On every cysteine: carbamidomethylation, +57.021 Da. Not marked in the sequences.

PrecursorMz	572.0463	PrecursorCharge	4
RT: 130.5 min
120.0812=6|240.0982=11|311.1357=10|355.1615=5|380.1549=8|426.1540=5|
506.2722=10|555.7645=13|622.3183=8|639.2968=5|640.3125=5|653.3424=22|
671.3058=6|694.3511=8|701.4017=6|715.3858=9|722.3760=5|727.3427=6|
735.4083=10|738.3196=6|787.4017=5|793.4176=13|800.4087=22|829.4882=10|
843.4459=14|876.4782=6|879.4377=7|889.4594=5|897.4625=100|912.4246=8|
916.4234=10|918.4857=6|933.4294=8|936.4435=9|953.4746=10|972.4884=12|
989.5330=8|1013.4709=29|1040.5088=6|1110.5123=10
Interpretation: SVASGVEIHVPVPPDADSPHFK - uncertain
Fragment annotation:
m/z 916.4234: y8
m/z 1013.4709: y9
m/z 1110.5123: y10
m/z 555.7645: y10++
m/z 879.4377: b18++
m/z 694.3511: y13-H2O++
m/z 120.0812: immonium F
Apparently also in the isolation window: SCPFFFPSR, charge 2, m/z 572.77; its peaks: y4 506.2722, y5 653.3424, y6 800.4087, y7 897.4625

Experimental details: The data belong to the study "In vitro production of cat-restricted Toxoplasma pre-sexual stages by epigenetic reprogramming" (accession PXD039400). The study covers Homo sapiens and Toxoplasma gondii RH. The proteins underwent trypsin digestion. MS/MS acquired on Q Exactive HF.